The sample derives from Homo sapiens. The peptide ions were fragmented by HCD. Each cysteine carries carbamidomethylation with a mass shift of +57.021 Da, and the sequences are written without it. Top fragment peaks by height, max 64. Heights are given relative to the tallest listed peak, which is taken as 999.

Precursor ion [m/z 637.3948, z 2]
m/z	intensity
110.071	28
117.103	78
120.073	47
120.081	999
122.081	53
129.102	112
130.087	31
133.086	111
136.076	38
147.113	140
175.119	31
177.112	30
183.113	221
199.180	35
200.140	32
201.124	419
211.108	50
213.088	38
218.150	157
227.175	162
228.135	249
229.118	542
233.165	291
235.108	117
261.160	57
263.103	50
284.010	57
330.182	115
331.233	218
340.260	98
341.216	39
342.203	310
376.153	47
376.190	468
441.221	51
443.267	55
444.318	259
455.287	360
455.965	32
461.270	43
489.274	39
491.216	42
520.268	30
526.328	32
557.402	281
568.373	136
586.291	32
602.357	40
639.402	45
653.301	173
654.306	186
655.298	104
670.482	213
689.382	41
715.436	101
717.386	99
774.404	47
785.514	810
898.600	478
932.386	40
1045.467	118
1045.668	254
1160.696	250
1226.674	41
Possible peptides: {"LDFLDILLLAK": "99%"}
Elemental formula: C62H104N12O16
Calculated monoisotopic mass: 1272.7693 Da
Error: +4.5 ppm
Bonds covered: 10 of 10
Neutral mass: 1272.775 Da
Residues the ladder does not order: none
Interpreted peaks:
147.113 → y1
218.150 → y2
331.233 → y3
444.318 → y4
557.402 → y5
670.482 → y6
785.514 → y7
898.600 → y8
1045.668 → y9
1160.696 → y10
229.118 → b2
376.190 → b3
489.274 → b4
717.386 → b6
129.102 → y1-H2O
130.087 → y1-NH3
200.140 → y2-H2O
211.108 → b2-H2O
586.291 → b5-H2O
201.124 → a2
199.180 → internal-IL-CO
227.175 → internal-IL
233.165 → internal-FL-CO
235.108 → internal-DF-CO
261.160 → internal-FL
263.103 → internal-DF
340.260 → internal-ILL
342.203 → internal-LDI
455.287 → internal-LDIL
491.216 → internal-DFLD
120.081 → imm(F)